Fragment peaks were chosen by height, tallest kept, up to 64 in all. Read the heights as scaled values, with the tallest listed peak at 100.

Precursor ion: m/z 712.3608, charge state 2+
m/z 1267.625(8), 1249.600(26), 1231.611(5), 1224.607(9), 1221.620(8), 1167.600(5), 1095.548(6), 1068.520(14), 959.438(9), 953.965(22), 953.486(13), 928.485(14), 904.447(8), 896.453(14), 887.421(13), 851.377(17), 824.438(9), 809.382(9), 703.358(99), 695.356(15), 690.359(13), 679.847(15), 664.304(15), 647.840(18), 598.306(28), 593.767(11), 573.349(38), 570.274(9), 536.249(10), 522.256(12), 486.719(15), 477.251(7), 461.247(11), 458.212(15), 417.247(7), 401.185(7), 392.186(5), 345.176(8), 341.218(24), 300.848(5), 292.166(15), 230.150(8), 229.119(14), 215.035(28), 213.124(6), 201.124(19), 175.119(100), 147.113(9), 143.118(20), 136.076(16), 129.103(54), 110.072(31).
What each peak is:
175.119 → y1 +R
417.247 → y3 +LE
573.349 → y4 +R
904.447 → y7 +SED
598.306 → y9 2+ +YK
647.840 → y10 2+ +V
229.119 → b2 +EV
392.186 → b3 +Y
851.377 → b7
1249.600 → b10 +RLE
887.421 → y7-NH3
1231.611 → b10-H2O
201.124 → a2
703.358 → parent-H2O 2+
292.166 → int(YK)
345.176 → int(KSE)
136.076 → imm. Y
Best match: EVYKSEDRLER, 99%
Modified residues: none; Molecular formula: C60H98N18O22; Monoisotopic mass: 1422.7103 Da; Mass error: -2.3 ppm; Explained intensity: 47%; Backbone bonds with an ion: 7 of 10; Taxon: Mus musculus; Neutral mass: 1422.707 Da; Stretches of unproven order: S5-D7, L9-E10

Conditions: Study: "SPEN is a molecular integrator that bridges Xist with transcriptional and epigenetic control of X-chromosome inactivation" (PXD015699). The sample material stems from Mus musculus. Sample conditions: material: nuclear extract; extract: GFP-trap immunoprecipitate. Digestion enzyme: trypsin. Spectra were recorded on Q Exactive HF-X using HCD fragmentation.